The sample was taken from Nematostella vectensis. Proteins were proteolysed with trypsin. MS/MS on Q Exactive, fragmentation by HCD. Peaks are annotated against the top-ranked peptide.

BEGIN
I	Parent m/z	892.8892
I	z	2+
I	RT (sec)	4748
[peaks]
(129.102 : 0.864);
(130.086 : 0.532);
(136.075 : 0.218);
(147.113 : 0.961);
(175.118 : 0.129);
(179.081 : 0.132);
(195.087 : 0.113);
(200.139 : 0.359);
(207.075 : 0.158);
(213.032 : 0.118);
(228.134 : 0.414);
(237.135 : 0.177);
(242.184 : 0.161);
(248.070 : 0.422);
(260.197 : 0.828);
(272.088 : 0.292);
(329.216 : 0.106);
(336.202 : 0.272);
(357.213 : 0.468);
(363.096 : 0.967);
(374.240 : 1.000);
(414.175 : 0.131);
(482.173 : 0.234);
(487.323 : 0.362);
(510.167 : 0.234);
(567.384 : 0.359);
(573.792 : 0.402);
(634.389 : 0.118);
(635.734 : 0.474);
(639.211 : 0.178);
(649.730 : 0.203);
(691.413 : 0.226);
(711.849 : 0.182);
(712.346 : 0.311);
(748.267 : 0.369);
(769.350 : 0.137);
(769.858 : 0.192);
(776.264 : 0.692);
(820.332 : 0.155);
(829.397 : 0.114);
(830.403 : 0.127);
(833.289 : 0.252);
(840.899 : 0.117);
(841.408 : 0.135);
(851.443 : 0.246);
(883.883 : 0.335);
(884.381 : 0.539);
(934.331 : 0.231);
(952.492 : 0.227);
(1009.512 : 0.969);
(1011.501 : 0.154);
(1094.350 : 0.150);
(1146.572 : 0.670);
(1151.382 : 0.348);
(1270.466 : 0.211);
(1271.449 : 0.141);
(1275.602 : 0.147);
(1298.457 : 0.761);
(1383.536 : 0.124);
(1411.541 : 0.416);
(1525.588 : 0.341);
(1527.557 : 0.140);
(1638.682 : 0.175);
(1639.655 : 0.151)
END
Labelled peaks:
  129.102 y1-H2O
  130.086 y1-NH3
  147.113 y1
  195.087 HG internal
  200.139 IN-CO internal
  228.134 IN internal
  242.184 y2-H2O
  248.070 b2
  260.197 y2
  357.213 y3-NH3
  363.096 b3
  374.240 y3
  414.175 FEH internal
  482.173 a4
  487.323 y4
  510.167 b4
  573.792 y10^2
  634.389 y5
  639.211 b5
  649.730 b11^2
  691.413 y6
  711.849 y12^2
  712.346 y12^2 isotope
  748.267 a6
  769.350 y13^2
  769.858 y13^2 isotope
  776.264 b6
  833.289 b7
  851.443 y7
  883.883 p-H2O^2
  884.381 p-NH3^2
  934.331 b8
  952.492 y8
  1009.512 y9
  1146.572 y10
  1151.382 b10
  1270.466 a11
  1275.602 y11
  1298.457 b11
  1383.536 a12
  1411.541 b12
  1525.588 b13
  1638.682 b14
Suggested sequence: SC[Carbamidomethyl]DFEHGTC[Carbamidomethyl]GFINLK (0.99)
Modified residues: carbamidomethylation on C2 and carbamidomethylation on C9 | Calculated monoisotopic mass: 1783.7658 Da | Mass error: -1.1 ppm | Backbone bonds with an ion: 13 of 14 | Precursor neutral mass: 1783.764 Da